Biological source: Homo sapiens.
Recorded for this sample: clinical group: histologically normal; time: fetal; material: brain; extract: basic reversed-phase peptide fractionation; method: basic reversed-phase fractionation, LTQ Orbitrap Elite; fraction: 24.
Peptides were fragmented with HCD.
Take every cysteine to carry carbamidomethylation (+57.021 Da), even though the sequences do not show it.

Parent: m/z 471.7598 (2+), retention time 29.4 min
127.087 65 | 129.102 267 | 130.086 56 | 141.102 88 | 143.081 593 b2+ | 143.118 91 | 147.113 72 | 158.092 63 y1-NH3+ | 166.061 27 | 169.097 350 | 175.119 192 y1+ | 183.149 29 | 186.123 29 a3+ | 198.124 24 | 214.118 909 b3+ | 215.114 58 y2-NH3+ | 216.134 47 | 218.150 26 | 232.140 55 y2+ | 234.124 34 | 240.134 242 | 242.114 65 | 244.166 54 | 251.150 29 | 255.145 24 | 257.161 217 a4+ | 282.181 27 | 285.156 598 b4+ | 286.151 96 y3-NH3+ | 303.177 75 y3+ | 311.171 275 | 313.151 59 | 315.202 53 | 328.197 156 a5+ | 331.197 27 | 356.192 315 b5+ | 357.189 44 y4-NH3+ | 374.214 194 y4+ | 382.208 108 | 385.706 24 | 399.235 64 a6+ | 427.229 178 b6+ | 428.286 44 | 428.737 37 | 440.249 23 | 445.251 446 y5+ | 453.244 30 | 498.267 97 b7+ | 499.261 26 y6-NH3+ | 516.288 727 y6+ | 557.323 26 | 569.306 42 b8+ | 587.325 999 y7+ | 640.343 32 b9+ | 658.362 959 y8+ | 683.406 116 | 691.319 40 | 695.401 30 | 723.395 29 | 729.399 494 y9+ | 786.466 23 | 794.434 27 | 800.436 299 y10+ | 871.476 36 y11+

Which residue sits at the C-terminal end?
R (arginine).

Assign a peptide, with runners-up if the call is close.
AAAAAAAAAAGR
ID confidence: confident, 99%

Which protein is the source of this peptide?
Polypyrimidine tract-binding protein 2 (PTBP2, Q9UKA9), residues 315 to 326.

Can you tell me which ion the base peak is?
The peak at m/z 587.325 is assigned to y7+, which represents the last 7 residues (AAAAAGR), charge 1+.

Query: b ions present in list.
b2, b3, b4, b5, b6, b7, b8 and b9.